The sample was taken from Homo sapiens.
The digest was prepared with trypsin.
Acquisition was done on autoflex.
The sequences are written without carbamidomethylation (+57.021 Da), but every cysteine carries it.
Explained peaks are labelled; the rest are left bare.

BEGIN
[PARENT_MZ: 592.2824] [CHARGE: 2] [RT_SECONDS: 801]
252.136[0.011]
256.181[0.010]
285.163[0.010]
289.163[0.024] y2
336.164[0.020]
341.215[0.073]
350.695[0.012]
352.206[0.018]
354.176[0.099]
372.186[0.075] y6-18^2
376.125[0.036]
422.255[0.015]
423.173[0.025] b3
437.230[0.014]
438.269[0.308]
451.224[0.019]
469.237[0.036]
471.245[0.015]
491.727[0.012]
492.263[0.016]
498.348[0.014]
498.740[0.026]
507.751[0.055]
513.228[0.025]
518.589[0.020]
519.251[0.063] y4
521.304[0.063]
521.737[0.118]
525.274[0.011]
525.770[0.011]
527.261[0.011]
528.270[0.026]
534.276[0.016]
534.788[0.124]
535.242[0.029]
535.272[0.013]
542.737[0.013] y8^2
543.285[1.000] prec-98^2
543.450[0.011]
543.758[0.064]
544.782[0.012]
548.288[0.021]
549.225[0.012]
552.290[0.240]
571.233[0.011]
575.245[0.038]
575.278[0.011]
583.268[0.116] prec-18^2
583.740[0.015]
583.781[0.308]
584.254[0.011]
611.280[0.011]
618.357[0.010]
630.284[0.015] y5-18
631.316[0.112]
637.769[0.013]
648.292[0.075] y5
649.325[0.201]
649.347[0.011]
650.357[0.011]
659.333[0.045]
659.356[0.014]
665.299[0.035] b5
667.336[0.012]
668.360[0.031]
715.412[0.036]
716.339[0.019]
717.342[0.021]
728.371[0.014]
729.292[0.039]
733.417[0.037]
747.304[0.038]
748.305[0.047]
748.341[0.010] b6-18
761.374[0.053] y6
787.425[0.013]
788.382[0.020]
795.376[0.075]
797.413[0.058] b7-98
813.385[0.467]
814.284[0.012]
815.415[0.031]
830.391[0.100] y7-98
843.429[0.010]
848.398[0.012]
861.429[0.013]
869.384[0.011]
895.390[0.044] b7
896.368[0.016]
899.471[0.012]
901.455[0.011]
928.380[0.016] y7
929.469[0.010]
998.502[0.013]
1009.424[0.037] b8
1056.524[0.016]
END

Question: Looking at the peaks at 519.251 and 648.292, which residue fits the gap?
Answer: Peak-to-peak difference 129.041; matches glutamate (E), residue mass 129.043.

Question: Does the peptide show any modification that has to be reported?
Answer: Yes. The peptide carries the following: phosphorylation on S3.

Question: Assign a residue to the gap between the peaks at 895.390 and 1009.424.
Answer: A residue mass of 114.043, that of asparagine (N), matches the observed gap of 114.034.

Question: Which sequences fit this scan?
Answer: VRS[+79.9663]LETENR
Reliability: confident
Other contenders: nothing close

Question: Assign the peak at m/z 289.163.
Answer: The ion y2 accounts for m/z 289.163: the last 2 residues (NR), charge 1+.

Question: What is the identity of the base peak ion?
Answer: That's prec-98^2 at m/z 543.285, in other words the whole peptide after loss of phosphoric acid.